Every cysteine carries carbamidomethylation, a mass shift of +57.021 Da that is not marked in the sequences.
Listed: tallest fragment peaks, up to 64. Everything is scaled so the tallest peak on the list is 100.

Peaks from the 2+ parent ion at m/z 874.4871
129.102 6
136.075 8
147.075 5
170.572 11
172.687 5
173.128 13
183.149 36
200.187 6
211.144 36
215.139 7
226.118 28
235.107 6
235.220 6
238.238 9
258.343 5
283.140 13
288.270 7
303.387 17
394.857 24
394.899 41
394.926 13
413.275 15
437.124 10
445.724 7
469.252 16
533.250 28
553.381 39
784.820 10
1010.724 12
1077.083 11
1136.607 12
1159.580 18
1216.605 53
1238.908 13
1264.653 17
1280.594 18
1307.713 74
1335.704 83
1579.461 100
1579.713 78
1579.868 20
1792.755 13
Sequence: RIVIAPENNEQAPLLA, probability 0.90
Formula: C77H130N22O24
Calculated monoisotopic mass: 1746.9628 Da
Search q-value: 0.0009
Source protein: Fasting-inducible integral membrane protein tm6p1-related (C4PYV8)
Species: Schistosoma mansoni
Order taken from the database: R1-A5, P6-E10, P13-A16
Peak identities:
| m/z | ion |
|---|---|
| 413.275 | y4+ |
| 553.381 | b5+ |
| 1136.607 | b10+ |
| 1264.653 | b11+ |
| 1335.704 | b12+ |
| 1307.713 | a12+ |

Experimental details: Species: Schistosoma mansoni. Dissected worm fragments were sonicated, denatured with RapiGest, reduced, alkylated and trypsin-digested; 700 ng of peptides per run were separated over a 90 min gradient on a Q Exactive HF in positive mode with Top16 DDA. Recorded for this sample: material: esophageal fragment of adult worm; time: adult, 45 days after mouse infection. The sample was digested using trypsin. These spectra were measured on Q Exactive HF.